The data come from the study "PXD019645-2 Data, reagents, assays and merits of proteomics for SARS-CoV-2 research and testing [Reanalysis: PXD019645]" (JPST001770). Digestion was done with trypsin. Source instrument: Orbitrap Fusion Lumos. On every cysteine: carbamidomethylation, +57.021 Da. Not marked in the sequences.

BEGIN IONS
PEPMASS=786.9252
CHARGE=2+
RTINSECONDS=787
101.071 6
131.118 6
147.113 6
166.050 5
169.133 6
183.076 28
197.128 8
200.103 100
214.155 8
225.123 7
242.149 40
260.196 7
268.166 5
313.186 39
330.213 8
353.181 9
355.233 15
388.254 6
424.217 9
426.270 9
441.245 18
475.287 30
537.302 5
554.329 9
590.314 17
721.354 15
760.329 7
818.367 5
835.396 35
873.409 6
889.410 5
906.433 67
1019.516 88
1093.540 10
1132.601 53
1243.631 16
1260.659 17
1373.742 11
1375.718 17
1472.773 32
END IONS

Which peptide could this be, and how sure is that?
- AQLQILANMDSQLK	99%

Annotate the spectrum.
147.113 is y1, 260.196 is y2, 388.254 is y3, 475.287 is y4, 590.314 is y5, 721.354 is y6, 835.396 is y7, 906.433 is y8, 1019.516 is y9, 1132.601 is y10, 1260.659 is y11, 1373.742 is y12, 200.103 is b2, 313.186 is b3, 441.245 is b4, 554.329 is b5, 818.367 is y7-NH3, 889.410 is y8-NH3, 1243.631 is y11-NH3, 183.076 is b2-NH3, 424.217 is b4-NH3, 537.302 is b5-NH3, 214.155 is int. QL-CO, 242.149 is int. QL, 355.233 is int. LQI, 426.270 is int. QILA, 101.071 is Q immonium

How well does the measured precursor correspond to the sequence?
Taking 786.9243 as the calculated m/z, the error equals +1.1 ppm.

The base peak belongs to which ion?
m/z 200.103 corresponds to b2, i.e. the first 2 residues (AQ), charge 1+.

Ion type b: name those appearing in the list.
b2, b3, b4 and b5.